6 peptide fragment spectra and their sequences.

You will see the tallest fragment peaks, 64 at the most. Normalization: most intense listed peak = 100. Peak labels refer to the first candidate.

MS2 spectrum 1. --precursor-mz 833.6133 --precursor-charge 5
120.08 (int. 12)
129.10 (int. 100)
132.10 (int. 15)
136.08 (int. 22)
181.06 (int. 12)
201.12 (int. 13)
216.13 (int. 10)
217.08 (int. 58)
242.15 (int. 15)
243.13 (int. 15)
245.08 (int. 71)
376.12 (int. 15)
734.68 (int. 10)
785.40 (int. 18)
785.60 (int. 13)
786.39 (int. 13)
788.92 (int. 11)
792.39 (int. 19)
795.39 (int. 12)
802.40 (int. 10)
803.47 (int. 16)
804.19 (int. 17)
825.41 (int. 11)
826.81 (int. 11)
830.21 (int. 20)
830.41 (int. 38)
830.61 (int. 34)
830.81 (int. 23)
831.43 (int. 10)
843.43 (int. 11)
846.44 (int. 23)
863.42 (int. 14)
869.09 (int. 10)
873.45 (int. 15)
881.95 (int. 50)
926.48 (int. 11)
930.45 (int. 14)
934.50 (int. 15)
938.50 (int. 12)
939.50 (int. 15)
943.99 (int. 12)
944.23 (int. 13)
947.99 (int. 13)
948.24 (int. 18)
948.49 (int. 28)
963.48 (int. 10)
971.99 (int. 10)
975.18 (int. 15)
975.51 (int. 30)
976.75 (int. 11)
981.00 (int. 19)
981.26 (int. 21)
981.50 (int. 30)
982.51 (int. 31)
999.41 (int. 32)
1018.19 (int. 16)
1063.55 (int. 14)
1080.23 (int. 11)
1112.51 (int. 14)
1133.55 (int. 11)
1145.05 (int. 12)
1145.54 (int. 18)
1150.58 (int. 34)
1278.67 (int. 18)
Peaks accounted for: 132.10 y1, 136.08 Y immonium, 201.12 internal-SI, 216.13 internal-SK, 217.08 a2, 242.15 y2-H2O, 243.13 y2-NH3, 245.08 b2, 376.12 b3, 734.68 b19³⁺, 788.92 y14²⁺, 803.47 y7, 830.21 precursor-NH3⁵⁺, 830.41 precursor-NH3⁵⁺+i, 830.61 precursor-NH3⁵⁺+2i, 830.81 precursor-NH3⁵⁺+3i, 846.44 y15²⁺, 863.42 b23³⁺, 873.45 y16-NH3²⁺, 881.95 y16²⁺, 934.50 y8, 938.50 y17²⁺, 975.18 y26³⁺, 975.51 y26³⁺+i, 999.41 b9, 1018.19 y27³⁺, 1063.55 y9, 1112.51 b10, 1133.55 y10-NH3, 1145.05 b20²⁺, 1150.58 y10, 1278.67 y11
Call: DEMSSKYSALETTKIKEMESIADQAVKSEMSKLNTQL 0.90
Explained intensity: 56%

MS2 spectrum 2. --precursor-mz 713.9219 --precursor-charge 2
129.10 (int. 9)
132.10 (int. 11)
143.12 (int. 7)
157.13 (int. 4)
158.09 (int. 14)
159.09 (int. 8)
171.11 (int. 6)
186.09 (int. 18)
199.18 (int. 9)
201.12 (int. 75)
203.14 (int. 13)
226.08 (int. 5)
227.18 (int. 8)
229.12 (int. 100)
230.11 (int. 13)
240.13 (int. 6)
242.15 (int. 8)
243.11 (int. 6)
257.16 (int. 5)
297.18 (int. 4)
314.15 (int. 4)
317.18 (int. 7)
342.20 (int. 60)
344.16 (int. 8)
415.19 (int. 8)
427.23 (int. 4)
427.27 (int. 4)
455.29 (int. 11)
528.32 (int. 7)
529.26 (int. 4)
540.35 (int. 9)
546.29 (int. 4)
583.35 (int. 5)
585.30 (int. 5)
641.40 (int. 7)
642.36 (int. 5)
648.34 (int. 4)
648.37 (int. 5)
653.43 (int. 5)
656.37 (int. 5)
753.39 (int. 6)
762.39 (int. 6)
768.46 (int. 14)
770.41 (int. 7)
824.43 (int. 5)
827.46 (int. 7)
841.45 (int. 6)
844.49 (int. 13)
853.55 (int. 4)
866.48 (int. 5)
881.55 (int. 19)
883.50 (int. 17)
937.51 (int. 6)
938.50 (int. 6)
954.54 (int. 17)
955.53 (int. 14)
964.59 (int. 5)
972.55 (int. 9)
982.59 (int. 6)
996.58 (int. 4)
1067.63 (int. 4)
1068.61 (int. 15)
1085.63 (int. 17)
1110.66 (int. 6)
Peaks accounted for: 132.10 y1, 143.12 internal-GI-CO, 158.09 internal-NA-CO, 171.11 internal-GI, 186.09 internal-NA, 199.18 internal-LI-CO, 201.12 a2, 203.14 y2, 227.18 internal-LI, 229.12 b2, 230.11 internal-TQ, 242.15 internal-LQ, 243.11 internal-QN, 257.16 internal-QK, 314.15 internal-QNA, 317.18 y3, 342.20 b3, 344.16 internal-TQN, 415.19 internal-TQNA, 427.23 y4-H2O, 427.27 internal-LQKG, 455.29 b4, 529.26 y5-NH3, 546.29 y5, 583.35 b5, 648.37 b12²⁺, 768.46 b7, 827.46 y8-NH3, 844.49 y8, 853.55 a8, 881.55 b8, 954.54 y9-H2O, 955.53 y9-NH3, 964.59 b9-H2O, 972.55 y9, 982.59 b9, 1067.63 y10-H2O, 1068.61 y10-NH3, 1085.63 y10, 1110.66 b10
Call: DLILQKGITQNAL 0.90
Explained intensity: 79%

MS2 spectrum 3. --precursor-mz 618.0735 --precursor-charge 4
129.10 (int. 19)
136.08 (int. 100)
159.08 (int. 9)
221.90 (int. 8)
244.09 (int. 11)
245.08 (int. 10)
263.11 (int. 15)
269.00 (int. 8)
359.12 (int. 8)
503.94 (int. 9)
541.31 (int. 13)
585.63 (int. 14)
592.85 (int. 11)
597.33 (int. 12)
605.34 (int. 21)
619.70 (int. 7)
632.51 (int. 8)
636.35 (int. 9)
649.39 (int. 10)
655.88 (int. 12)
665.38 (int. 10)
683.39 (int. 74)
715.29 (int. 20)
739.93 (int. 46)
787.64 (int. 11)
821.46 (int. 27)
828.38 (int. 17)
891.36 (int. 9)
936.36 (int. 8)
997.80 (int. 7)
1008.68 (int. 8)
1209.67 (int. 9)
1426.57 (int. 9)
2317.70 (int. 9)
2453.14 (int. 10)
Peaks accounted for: 136.08 Y immonium, 244.09 b2, 245.08 internal-DE, 359.12 b3, 541.31 y9²⁺, 605.34 y10²⁺, 683.39 y12²⁺, 715.29 b6, 739.93 y13²⁺, 821.46 y14²⁺, 828.38 b7, 1209.67 y10
Call: DQDELNIYLGVQSSNAKRKKY 0.90
Explained intensity: 60%

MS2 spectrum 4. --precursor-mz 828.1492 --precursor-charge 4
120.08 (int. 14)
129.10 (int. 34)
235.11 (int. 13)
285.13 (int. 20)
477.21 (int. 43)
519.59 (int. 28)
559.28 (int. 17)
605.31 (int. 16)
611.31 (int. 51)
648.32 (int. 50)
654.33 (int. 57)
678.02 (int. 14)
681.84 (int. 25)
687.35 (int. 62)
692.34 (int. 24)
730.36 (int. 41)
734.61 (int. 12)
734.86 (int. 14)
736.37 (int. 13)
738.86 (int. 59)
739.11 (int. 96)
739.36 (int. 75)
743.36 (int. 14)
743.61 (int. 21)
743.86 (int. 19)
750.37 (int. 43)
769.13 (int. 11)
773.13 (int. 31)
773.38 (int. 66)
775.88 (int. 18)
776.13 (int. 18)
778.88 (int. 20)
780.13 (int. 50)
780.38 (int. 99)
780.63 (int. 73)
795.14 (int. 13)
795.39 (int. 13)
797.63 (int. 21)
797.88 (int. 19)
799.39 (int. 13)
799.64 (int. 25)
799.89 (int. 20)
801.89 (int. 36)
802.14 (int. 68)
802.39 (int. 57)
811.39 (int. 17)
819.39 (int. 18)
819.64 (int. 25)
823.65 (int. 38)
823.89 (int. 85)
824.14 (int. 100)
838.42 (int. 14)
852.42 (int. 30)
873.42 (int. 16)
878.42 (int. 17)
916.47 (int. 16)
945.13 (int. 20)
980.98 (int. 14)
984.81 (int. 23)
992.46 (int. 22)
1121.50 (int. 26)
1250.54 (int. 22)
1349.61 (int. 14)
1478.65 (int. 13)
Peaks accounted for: 120.08 F immonium, 235.11 internal-FS, 285.13 internal-HF, 477.21 y4, 519.59 b14³⁺, 605.31 y5, 611.31 b16³⁺, 654.33 b17³⁺, 681.84 b12²⁺, 687.35 b18³⁺, 692.34 y6, 730.36 b19³⁺, 750.37 b13²⁺, 773.38 b20³⁺, 778.88 b14²⁺, 799.39 y27⁴⁺, 799.64 y27⁴⁺+i, 799.89 y27⁴⁺+2i, 811.39 b21³⁺, 823.65 precursor-H2O⁴⁺, 823.89 precursor-NH3⁴⁺, 824.14 precursor-NH3⁴⁺+i, 852.42 b15²⁺, 873.42 b22³⁺, 878.42 y7, 916.47 b16²⁺, 945.13 b24³⁺, 980.98 b17²⁺, 992.46 y8, 1121.50 y9, 1250.54 y10, 1349.61 y11, 1478.65 y12
Call: DSNSRRATTPLYHGFKEVEENWSKHFSS 0.90
Explained intensity: 50%

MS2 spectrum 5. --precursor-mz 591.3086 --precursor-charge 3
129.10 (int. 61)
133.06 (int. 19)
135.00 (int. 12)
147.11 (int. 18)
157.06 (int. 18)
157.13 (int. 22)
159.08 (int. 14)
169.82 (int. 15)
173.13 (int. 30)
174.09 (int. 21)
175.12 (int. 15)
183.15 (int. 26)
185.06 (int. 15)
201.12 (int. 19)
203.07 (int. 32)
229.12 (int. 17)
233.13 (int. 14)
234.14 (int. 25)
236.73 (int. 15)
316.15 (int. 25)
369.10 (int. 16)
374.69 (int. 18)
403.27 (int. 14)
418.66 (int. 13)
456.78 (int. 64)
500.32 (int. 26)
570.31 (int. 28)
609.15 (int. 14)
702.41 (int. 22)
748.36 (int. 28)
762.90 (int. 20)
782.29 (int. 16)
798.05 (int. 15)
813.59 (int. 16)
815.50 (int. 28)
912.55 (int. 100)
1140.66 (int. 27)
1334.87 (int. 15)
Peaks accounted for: 129.10 y1-H2O, 147.11 y1, 203.07 a2, 316.15 internal-SID, 456.78 y8²⁺, 500.32 y4, 702.41 y6, 815.50 y7, 912.55 y8, 1140.66 y10
Call: DDNSSIDLPLTTPKQK 0.90
Explained intensity: 44%

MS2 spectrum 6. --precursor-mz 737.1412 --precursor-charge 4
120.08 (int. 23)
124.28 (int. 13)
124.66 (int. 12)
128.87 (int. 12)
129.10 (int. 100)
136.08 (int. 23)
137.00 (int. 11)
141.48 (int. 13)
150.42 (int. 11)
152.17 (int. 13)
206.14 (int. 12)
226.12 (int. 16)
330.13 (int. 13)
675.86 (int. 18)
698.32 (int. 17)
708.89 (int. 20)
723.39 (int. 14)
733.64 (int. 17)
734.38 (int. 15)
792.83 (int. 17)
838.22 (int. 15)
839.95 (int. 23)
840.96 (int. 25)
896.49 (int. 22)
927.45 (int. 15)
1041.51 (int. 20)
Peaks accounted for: 120.08 F immonium, 136.08 Y immonium, 226.12 b2-H2O, 675.86 b11²⁺, 698.32 y5, 723.39 b12-H2O²⁺, 839.95 b14²⁺, 896.49 b15²⁺, 927.45 y7, 1041.51 y8
Call: DKLKTC[+57.0215]TFKDIITNLLNTKLDC[+57.0215]KY 0.90
Explained intensity: 37%

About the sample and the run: Digestion protease: Asp-N. Instrument: Orbitrap Exploris 480; fragmentation: HCD.